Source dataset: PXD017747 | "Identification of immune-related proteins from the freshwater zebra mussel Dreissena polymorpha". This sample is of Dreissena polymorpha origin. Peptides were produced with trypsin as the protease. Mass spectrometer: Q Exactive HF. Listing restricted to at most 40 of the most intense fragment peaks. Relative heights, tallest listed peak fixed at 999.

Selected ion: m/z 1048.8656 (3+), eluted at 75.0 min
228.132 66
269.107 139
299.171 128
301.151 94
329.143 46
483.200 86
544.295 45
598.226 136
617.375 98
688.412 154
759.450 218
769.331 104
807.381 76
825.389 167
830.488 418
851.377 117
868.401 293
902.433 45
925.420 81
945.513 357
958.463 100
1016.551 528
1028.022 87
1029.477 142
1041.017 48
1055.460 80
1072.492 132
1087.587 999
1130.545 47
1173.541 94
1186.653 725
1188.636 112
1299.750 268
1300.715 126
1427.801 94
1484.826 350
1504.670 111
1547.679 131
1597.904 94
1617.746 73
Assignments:
| m/z | ion |
|---|---|
| 1087.587 | y11 |
| 1186.653 | y12 |
| 1016.551 | y10 |
| 830.488 | y8 |
| 945.513 | y9 |
| 1484.826 | y15 |
| 868.401 | b7 |
| 1299.750 | y13 |
| 759.450 | y7 |
| 688.412 | y6 |
| 269.107 | b2 |
| 598.226 | b5 |
| 1072.492 | b9 |
| 1547.679 | b14 |
| 299.171 | internal-IGQ |
| 851.377 | b7-NH3 |
| 1188.636 | y24^2 |
| 769.331 | b6 |
| 617.375 | y5 |
| 1173.541 | b10 |
| 301.151 | internal-AAAS |
| 1427.801 | y14 |
| 1597.904 | y16 |
| 483.200 | b4 |
| 925.420 | b8 |
| 1055.460 | b9-NH3 |
| 544.295 | y11^2 |
Interpretation: HMDVDK[Carbamyl]VGFTGSTEIGQLVAADAAASNLKR
Assignment confidence: fairly confident, 90%
Next best: none in contention
Mods: carbamylation on K6
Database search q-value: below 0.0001
Protein match: aldehyde dehydrogenase (NAD(+)) (DPMN_103504, A0A9D4HA63)
Measured neutral mass: 3143.575 Da
Residues the ladder does not order: H1-M2, D3-V4, G11-E14, S26-R30